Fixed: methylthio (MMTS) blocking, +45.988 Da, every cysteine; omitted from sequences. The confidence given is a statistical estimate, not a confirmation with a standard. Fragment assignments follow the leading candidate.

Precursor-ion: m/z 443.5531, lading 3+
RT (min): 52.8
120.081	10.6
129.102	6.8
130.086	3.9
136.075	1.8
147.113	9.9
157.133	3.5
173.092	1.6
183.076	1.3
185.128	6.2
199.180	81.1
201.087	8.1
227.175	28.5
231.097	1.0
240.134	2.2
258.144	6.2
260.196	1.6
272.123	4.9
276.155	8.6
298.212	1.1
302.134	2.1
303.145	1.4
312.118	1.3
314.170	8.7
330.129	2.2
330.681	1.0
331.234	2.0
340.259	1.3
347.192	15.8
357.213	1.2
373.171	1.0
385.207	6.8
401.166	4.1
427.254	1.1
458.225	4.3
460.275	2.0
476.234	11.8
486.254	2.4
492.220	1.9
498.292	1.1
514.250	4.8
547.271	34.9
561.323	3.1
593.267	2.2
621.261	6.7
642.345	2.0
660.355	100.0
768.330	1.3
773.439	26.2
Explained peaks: 147.11 [y_1+], 260.20 [y_2+], 331.23 [y_3+], 460.28 [y_4+], 561.32 [y_5+], 492.22 [b_4+], 621.26 [b_5+], 768.33 [b_6+], 129.10 [y_1-H2O+], 130.09 [y_1-NH3+], 303.15 [b_2-NH3+], 593.27 [a_5+], 120.08 [imm(F)], 136.08 [imm(Y)]
Candidate sequences:
1) YRDGEFTEALK	90%
Calculated monoisotopic mass: 1327.6408 Da
Intensity explained: 12%
From protein: Uncharacterized protein (AXG93_285s1480, A0A176VRK3)
Precursor neutral mass: 1327.637 Da
Order not shown by the fragments: Y1-G4
Likely co-fragmented peptide: LLLAEAEK, 2+, precursor 443.77. Ions: 227.18 [b_2+], 276.16 [y_2+], 340.26 [b_3+], 347.19 [y_3+], 476.23 [y_4+], 547.27 [y_5+], 660.36 [y_6+], 773.44 [y_7+]

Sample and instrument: Material from Marchantia polymorpha was analysed. Proteolysis: trypsin. Tandem mass spectra were obtained on Orbitrap Exploris 480 by means of HCD fragmentation.